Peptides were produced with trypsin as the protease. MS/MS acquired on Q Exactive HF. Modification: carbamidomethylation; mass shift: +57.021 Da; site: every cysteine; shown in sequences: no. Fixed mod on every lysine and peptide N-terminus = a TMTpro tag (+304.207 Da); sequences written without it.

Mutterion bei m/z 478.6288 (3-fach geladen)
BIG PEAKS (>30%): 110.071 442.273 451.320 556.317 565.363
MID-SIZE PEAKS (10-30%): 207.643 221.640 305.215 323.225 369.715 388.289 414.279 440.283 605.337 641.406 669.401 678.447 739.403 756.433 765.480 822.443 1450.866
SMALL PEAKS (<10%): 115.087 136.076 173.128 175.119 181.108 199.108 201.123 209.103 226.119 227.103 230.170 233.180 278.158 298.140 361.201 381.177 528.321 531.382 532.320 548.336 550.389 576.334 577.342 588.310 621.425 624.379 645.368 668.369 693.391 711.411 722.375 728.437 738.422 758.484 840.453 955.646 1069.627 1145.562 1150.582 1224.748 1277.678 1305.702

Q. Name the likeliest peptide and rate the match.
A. HNLSLNK - 0.99

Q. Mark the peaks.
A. y1 +K (451.320), y2 +N (565.363), y3 +L (678.447), y4 +S (765.480), b1 +H (442.273), b1^2+ (221.640), b2 +N (556.317), b3 +L (669.401), b4 +S (756.433), y2-NH3 (548.336), b4-H2O (738.422), b4-NH3 (739.403), b4-H2O^2+ (369.715), a1 (414.279), a2 (528.321), a3 (641.406), a4 (728.437), internal LS-CO (173.128), internal LS (201.123), imm. H (110.071), intact tag (305.215)

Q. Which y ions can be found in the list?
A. y1, y2, y3 and y4.

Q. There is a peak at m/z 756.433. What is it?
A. m/z 756.433: b4, the first 4 residues (HNLS), charge 1+.

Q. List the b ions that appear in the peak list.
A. b1, b2, b3 and b4.